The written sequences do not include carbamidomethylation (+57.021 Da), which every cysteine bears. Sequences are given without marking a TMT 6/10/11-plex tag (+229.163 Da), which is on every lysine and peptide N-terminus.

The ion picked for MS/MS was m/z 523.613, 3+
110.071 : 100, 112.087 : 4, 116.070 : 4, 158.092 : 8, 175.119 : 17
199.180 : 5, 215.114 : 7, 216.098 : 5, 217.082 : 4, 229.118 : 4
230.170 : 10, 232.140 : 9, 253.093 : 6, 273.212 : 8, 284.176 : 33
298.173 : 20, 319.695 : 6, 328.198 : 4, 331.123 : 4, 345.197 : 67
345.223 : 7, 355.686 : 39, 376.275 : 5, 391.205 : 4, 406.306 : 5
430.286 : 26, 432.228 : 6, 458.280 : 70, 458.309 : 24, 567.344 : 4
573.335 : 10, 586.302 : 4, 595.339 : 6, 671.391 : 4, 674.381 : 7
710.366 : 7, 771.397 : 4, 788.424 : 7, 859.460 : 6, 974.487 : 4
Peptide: DLHDANTDLIGR - 99%
Modifications: only the fixed ones; Formula: C63[13C]4H110N19[15N]O23; Calculated mass: 1567.8157 Da; Matched intensity: 86%; Backbone bonds with an ion: 11 of 11; Source protein: Monocarboxylate transporter 1 (SLC16A1, P53985); Position in protein: 225-236; Measured neutral mass: 1567.817 Da; Stretches of unproven order: none
Peak labels:
110.071 : 100 = imm H, 112.087 : 4 = imm R-NH3, 116.070 : 4 = unknown, 158.092 : 8 = y1-NH3, 175.119 : 17 = y1
199.180 : 5 = unknown, 215.114 : 7 = y2-NH3, 216.098 : 5 = int. NT, 217.082 : 4 = int. TD, 229.118 : 4 = int. DL
230.170 : 10 = intact tag, 232.140 : 9 = y2, 253.093 : 6 = int. HD, 273.212 : 8 = unknown, 284.176 : 33 = unknown
298.173 : 20 = b3^2, 319.695 : 6 = unknown, 328.198 : 4 = y3-NH3, 331.123 : 4 = int. NTD, 345.197 : 67 = b1
345.223 : 7 = y3, 355.686 : 39 = b4^2, 376.275 : 5 = unknown, 391.205 : 4 = b5^2, 406.306 : 5 = unknown
430.286 : 26 = a2, 432.228 : 6 = unknown, 458.280 : 70 = b2, 458.309 : 24 = y4, 567.344 : 4 = a3
573.335 : 10 = y5, 586.302 : 4 = unknown, 595.339 : 6 = b3, 671.391 : 4 = unknown, 674.381 : 7 = y6
710.366 : 7 = b4, 771.397 : 4 = y7-NH3, 788.424 : 7 = y7, 859.460 : 6 = y8, 974.487 : 4 = y9

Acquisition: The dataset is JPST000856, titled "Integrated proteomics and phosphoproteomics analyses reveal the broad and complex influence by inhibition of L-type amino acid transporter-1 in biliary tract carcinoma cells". organism=Homo sapiens. Sample details: strain: KKU-213; material: biliary tract cancer cells; extract: whole proteome. The peptides result from digestion with trypsin. Spectra were acquired on Q Exactive.